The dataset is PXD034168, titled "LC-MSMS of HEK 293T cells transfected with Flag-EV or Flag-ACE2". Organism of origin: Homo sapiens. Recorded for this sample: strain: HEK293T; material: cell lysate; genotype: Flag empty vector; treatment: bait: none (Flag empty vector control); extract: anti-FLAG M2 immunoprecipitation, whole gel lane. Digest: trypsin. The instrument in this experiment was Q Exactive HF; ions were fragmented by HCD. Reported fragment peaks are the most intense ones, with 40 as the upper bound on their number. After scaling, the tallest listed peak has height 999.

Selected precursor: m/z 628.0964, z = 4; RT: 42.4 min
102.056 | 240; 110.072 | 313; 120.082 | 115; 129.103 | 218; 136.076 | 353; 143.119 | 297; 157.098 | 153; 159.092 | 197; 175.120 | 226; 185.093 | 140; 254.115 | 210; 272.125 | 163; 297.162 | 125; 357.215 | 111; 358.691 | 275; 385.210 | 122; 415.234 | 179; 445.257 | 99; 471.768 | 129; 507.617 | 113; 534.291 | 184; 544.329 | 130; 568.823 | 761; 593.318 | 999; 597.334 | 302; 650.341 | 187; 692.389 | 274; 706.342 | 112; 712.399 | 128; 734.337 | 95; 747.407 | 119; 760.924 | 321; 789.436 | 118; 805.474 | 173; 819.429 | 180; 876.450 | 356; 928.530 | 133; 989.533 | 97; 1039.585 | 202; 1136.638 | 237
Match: (cam)-IKLDGYELPSSLPPHLVPPSHR
Estimated confidence: 30%
Next best: IK(cam)LDGYELPSSLPPHLVPPSHR 25%; IKLD(cam)GYELPSSLPPHLVPPSHR 10%; none of these 35%
Too few site-determining ions to place the modification firmly.
Neutral mass: 2508.356 Da
Marked peaks, assuming the first:
  102.056 Imm-E
  110.072 Imm-H
  136.076 Imm-Y
  143.119 a1
  157.098 int(PS-CO)
  175.120 y1
  185.093 int(PS)
  254.115 int(PSS-H2O)
  272.125 int(PSS)
  297.162 y5^2+
  357.215 int(KLD)
  385.210 int(LPSS)
  445.257 int(LPPH)
  471.768 y8^2+
  507.617 y14^3+
  544.329 int(PPHLV)
  568.823 y10^2+
  593.318 y5
  692.389 y6
  712.399 y13^2+
  747.407 b6
  760.924 y14^2+
  805.474 y7
  876.450 b7
  989.533 b8
  1039.585 y9
  1136.638 y10